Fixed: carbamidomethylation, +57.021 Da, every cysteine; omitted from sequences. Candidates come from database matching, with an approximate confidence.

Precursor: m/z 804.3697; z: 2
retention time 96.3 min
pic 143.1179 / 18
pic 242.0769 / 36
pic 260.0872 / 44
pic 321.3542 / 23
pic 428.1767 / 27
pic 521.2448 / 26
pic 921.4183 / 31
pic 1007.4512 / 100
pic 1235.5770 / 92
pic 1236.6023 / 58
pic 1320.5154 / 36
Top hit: DSGIDLSGDNLAM[Oxidation]QR (90%)
PTMs: oxidation on M13; Molecular formula: C63H106N20O27S; Share of listed intensity explained: 61%; Cleavages seen: 4 of 14; Order taken from the database: D1-G3, D5-L6, S7-L11, A12-R15
What each peak is:
521.2448	y4
1007.4512	y9
1235.5770	y11
260.0872	b3
242.0769	b3-H2O

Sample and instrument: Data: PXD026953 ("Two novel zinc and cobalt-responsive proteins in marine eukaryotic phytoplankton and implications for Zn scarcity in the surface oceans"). Sample conditions: organism: Thalassiosira pseudonana; strain: CCMP1335; material: whole cells; treatment: zinc added (no cobalt); time: log phase; medium: EDTA-buffered trace metal seawater medium. The digest was prepared with trypsin. Instrument = Q Exactive.